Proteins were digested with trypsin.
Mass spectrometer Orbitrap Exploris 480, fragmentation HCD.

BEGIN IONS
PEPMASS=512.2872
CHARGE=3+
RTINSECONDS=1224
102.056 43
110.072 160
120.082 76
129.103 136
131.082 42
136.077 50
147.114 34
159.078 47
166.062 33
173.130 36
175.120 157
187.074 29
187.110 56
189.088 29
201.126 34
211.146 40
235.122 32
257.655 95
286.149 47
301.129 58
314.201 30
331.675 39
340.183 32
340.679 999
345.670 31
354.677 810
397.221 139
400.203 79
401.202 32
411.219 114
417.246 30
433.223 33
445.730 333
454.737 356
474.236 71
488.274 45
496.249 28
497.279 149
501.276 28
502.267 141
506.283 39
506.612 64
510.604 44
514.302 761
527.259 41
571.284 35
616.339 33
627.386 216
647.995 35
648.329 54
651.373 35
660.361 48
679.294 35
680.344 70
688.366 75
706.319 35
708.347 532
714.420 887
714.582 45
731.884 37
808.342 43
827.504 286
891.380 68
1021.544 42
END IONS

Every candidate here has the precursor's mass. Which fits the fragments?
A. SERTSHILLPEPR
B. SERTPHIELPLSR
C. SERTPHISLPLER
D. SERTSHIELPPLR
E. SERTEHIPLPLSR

C, SERTPHISLPLER. Matches (b and y ions) = 2 for A, 9 for B, 17 for C, 2 for D and 2 for E.

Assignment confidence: 99%
Marked peaks:
imm E 102.06
imm H 110.07
internal IS-28 173.13
y1 175.12
a2 189.09
internal IS 201.13
internal LP 211.15
internal PH 235.12
y4^2 257.66
b5^2 286.15
y5^2 314.20
b6-18^2 345.67
b6^2 354.68
b7^2 411.22
y3 417.25
b8-18^2 445.73
b8^2 454.74
b4 474.24
y4-17 497.28
b9-18^2 502.27
parent-18^3 506.28
parent-17^3 506.61
y4 514.30
b5 571.28
b11^2 616.34
y5 627.39
y11-17^2 651.37
b6 708.35
y6 714.42
y7 827.50
b9 1021.54